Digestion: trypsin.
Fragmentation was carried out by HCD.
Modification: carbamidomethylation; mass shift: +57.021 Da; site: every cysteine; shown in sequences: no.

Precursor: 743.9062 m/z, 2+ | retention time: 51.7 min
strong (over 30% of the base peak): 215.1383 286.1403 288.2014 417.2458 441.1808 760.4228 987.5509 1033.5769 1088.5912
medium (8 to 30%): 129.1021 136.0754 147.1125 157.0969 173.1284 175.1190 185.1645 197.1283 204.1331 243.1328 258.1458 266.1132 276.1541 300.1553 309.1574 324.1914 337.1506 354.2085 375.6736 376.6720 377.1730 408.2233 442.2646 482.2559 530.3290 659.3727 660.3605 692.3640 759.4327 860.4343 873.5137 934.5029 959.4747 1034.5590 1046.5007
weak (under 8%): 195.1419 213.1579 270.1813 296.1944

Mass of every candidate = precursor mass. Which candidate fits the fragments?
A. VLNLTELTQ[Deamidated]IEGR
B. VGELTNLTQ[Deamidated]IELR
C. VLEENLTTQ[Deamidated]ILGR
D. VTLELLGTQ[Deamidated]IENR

(B)

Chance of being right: 0.99
Explained peaks: {"129.1021": "a2+", "157.0969": "b2+", "175.1190": "y1+", "197.1283": "int LT-H2O", "215.1383": "int LT", "243.1328": "int EL", "258.1458": "a3+", "286.1403": "b3+", "288.2014": "y2+", "300.1553": "int GEL", "417.2458": "y3+", "442.2646": "int LTNL", "482.2559": "b5-H2O+", "530.3290": "y4+", "659.3727": "y5+", "760.4228": "y6+", "873.5137": "y7+", "987.5509": "y8+", "1088.5912": "y9+"}